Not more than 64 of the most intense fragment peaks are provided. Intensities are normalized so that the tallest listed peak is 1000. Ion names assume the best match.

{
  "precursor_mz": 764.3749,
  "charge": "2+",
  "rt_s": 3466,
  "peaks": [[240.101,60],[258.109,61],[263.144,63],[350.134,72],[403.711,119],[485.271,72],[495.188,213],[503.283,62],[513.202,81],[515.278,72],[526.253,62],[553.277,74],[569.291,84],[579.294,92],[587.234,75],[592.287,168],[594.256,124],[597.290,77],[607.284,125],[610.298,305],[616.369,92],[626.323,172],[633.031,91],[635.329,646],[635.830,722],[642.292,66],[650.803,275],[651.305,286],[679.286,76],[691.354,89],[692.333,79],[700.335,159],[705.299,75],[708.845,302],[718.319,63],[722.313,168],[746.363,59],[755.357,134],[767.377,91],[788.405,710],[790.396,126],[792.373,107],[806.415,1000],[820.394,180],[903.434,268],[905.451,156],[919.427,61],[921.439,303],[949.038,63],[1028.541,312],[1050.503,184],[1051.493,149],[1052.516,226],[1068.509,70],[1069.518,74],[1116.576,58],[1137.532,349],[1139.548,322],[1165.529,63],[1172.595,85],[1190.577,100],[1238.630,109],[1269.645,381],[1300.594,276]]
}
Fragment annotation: 403.711 y7^2, 495.188 internal YS[-18.0106]FD, 553.277 y4, 579.294 a6, 592.287 y5-18, 607.284 b6, 610.298 y5, 642.292 y11-17^2, 650.803 y11^2, 651.305 y11^2+i, 691.354 y6-18, 692.333 y6-17, 700.335 y12^2, 722.313 b7, 755.357 prec-18^2, 788.405 y7-18, 806.415 y7, 903.434 y8-18, 921.439 y8, 1050.503 y9-18, 1051.493 y9-17, 1068.509 y9, 1069.518 y9+i, 1137.532 y10, 1300.594 y11
Interpretation: GAVYS[-18.0106]FDPVGSYQR
Probability: 0.50
Runners-up: GAVYSFD[-18.0106]PVGSYQR, probability 0.40
The doubt is over which residue is modified.
From protein: Proteasome subunit beta type-1 (PSMB1, P20618); Taxon: Homo sapiens; Precursor neutral mass: 1526.735 Da

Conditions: The analysed material came from Homo sapiens. Enzyme used for proteolysis: trypsin. These spectra were measured on timsTOF Pro.